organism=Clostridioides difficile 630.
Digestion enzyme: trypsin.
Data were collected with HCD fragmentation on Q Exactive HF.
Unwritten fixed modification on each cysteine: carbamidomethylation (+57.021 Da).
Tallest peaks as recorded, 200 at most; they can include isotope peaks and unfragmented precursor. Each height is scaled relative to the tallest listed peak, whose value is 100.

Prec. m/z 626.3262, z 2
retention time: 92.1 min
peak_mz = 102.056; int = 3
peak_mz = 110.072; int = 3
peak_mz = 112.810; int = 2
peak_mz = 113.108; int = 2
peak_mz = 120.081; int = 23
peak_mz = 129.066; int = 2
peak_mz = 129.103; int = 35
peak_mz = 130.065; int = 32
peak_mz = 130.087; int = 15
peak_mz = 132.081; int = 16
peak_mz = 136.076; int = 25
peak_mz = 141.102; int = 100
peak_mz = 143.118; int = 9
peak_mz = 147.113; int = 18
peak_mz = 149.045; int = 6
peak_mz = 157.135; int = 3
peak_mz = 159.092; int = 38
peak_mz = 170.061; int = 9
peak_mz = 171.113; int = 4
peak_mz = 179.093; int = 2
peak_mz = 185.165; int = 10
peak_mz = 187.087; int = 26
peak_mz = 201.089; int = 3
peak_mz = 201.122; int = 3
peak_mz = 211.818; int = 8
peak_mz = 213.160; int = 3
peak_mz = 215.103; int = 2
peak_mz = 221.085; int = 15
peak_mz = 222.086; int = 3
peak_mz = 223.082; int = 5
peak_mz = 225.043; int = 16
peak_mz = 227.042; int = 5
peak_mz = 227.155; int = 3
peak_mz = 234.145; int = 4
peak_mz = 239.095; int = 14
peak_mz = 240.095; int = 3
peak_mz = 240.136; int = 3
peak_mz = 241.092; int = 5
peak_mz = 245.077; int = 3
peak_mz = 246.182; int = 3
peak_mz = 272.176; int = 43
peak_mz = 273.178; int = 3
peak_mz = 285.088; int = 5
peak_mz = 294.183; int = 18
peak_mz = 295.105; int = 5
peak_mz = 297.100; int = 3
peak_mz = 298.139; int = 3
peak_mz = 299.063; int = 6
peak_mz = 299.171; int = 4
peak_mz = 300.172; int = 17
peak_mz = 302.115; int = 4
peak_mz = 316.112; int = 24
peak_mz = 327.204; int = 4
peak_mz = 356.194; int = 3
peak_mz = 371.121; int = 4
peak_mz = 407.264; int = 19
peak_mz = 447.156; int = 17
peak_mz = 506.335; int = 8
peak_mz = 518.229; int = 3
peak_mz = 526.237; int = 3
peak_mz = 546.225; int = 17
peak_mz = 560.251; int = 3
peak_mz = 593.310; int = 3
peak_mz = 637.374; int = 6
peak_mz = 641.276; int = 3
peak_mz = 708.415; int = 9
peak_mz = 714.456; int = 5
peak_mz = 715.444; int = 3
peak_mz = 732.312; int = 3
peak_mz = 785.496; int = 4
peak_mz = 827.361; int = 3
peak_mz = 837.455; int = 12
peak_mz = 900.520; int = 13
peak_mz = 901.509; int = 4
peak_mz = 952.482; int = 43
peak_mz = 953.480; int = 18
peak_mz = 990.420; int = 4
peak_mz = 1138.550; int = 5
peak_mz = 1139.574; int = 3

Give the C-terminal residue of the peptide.
K, lysine.

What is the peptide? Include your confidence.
{"LWDEAMVLFK": "high"}

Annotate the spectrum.
  147.113 y1
  294.183 y2
  407.264 y3
  506.335 y4
  637.374 y5
  708.415 y6
  837.455 y7
  952.482 y8
  1138.550 y9
  300.172 b2
  129.103 y1-H2O
  130.087 y1-NH3
  526.237 b4-H2O
  272.176 a2
  316.112 int. DEA
  447.156 int. DEAM
  102.056 E immonium
  120.081 F immonium
  159.092 W immonium
  273.178 a2 isotope
  953.480 y8 isotope

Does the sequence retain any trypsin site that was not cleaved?
There are none.

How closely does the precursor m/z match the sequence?
Compared with the calculated m/z (626.3257), the error amounts to +0.7 ppm.